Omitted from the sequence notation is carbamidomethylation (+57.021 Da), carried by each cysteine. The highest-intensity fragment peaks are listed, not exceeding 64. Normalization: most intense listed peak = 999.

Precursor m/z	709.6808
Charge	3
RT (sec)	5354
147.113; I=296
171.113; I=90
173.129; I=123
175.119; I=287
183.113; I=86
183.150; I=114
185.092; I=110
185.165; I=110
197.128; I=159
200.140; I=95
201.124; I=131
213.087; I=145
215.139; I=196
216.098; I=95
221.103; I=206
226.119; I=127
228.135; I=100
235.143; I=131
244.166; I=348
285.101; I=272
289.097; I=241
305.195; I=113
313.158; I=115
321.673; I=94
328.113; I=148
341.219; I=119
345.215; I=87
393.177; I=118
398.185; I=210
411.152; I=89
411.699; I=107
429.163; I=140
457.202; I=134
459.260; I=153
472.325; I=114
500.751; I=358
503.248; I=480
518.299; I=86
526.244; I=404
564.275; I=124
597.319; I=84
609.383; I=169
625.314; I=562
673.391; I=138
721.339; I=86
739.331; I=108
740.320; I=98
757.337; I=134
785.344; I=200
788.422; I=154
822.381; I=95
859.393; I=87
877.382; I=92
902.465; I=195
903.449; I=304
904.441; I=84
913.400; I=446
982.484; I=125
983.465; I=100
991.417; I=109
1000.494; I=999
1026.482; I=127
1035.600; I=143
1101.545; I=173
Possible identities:
- M[+15.9949]HIQVCQLTPDDTINTPK (99%)
Chemical formula: C89H147N25O31S2 | Theoretical neutral mass: 2126.0136 Da | Precursor mass error: +3.3 ppm | Intensity explained: 68% | Backbone bonds with an ion: 15 of 17 | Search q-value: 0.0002 | Organism: Caenorhabditis elegans | Neutral mass: 2126.021 Da | Order not shown by the fragments: M1-H2, T13-I14
Interpreted peaks: y1 147.113 | y2 244.166 | y3 345.215 | y4 459.260 | y6 673.391 | y7 788.422 | y8 903.449 | y9 1000.494 | y9++ 500.751 | y10 1101.545 | b2 285.101 | b3 398.185 | b4 526.244 | b5 625.314 | b5++ 313.158 | b6 785.344 | b6++ 393.177 | b7 913.400 | b7++ 457.202 | b8 1026.482 | b9++ 564.275 | y9-H2O 982.484 | y9-NH3 983.465 | b2-CH4SO 221.103 | a5 597.319 | internal PD-CO 185.092 | internal LT-H2O 197.128 | internal QV-CO 200.140 | internal PD 213.087 | internal LT 215.139 | internal NT 216.098 | internal QV 228.135 | internal CQ 289.097 | internal PDD 328.113 | internal IQV 341.219 | internal TPDD 429.163

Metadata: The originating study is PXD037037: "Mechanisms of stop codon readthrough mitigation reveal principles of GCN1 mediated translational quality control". Species in the dataset: Caenorhabditis elegans and Homo sapiens. The proteins underwent trypsin digestion. MS/MS on Q Exactive HF, fragmentation by HCD.